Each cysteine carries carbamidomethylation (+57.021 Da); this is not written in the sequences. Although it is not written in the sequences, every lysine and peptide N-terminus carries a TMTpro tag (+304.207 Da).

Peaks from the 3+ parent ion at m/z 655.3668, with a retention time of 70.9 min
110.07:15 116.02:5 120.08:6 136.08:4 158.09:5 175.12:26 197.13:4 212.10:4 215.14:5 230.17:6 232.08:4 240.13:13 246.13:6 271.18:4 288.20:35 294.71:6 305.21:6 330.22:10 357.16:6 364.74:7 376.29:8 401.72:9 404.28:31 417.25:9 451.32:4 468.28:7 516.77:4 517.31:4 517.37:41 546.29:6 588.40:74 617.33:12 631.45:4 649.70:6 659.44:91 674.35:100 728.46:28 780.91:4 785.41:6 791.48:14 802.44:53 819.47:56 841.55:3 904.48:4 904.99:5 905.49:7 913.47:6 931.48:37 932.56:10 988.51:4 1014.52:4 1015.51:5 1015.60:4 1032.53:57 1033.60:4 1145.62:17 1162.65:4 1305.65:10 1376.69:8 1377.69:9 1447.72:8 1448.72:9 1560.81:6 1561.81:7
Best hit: VVRCLYFADTFLR (80%) or something unlisted (20%)
Precursor neutral mass: 1963.079 Da
Peak labels:
m/z 120.08: immonium F
m/z 136.08: immonium Y
m/z 158.09: y1-17
m/z 175.12: y1
m/z 271.18: y2-17
m/z 288.20: y2
m/z 305.21: tag ion
m/z 330.22: b3^2
m/z 376.29: a1
m/z 401.72: b4-17^2
m/z 404.28: b1
m/z 516.77: y8^2
m/z 631.45: a3
m/z 649.70: parent-17^3
m/z 659.44: b3
m/z 780.91: y12^2
m/z 802.44: b4-17
m/z 819.47: b4
m/z 932.56: b5
m/z 1014.52: y8-18
m/z 1032.53: y8
m/z 1145.62: y9
m/z 1305.65: y10
m/z 1560.81: y12
m/z 1561.81: y12+i

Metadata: Organisms in this study: Acyrthosiphon pisum and Mus musculus. Carbonate membrane enrichment, NEM blocking of free cysteines, Lys-C/trypsin digestion, TMTpro labelling, SDC acid precipitation, DTT de-palmitoylation and iodoacetamide alkylation, high-pH RP fractionation into 20 fractions; nanoLC C18, Orbitrap Exploris 480, HCD. Recorded for this sample: material: tissue membrane protein fraction (pooled TMT mix of six tissues); tmt channels: kidney, heart, brain, liver, brown adipose tissue, white adipose tissue (2 replicates each), tissue mixture; extract: SDC-ACE enriched de-palmitoylated peptides; method: TMTpro labelling, high pH RP fractionation, Orbitrap Exploris 480, HCD; fraction: high pH fraction 04. Peptides were generated by digestion with trypsin. Spectra were acquired by HCD fragmentation.